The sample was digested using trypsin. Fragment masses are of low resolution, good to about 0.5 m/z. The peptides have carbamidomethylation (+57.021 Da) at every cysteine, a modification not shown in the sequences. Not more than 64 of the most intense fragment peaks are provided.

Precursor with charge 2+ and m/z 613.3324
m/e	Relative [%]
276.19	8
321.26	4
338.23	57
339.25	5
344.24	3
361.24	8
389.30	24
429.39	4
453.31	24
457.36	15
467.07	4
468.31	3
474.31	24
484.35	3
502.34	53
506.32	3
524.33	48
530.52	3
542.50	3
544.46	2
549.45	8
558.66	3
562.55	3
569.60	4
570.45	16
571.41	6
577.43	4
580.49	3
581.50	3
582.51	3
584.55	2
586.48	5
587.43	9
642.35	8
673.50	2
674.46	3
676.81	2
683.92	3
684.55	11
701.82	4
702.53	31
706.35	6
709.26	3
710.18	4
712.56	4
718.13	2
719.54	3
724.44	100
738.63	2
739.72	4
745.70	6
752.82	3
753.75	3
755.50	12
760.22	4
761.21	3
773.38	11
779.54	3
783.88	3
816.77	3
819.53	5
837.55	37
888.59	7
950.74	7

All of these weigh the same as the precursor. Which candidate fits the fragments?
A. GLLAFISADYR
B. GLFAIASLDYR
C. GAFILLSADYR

C, namely GAFILLSADYR. For the b and y ions, the match counts are 9 for A, 9 for B and 14 for C.

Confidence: 95%
Fragment ions: 724.44 = y6 | 338.23 = y2 | 502.34 = b5 | 524.33 = y4 | 837.55 = y7 | 702.53 = b7 | 453.31 = y3 | 389.30 = b4 | 474.31 = a5 | 755.50 = b8-H2O | 684.55 = b7-H2O | 587.43 = a6 | 361.24 = a4 | 276.19 = b3 | 888.59 = b9 | 819.53 = y7-H2O | 321.26 = y2-NH3 | 674.46 = a7 | 484.35 = b5-H2O | 506.32 = y4-H2O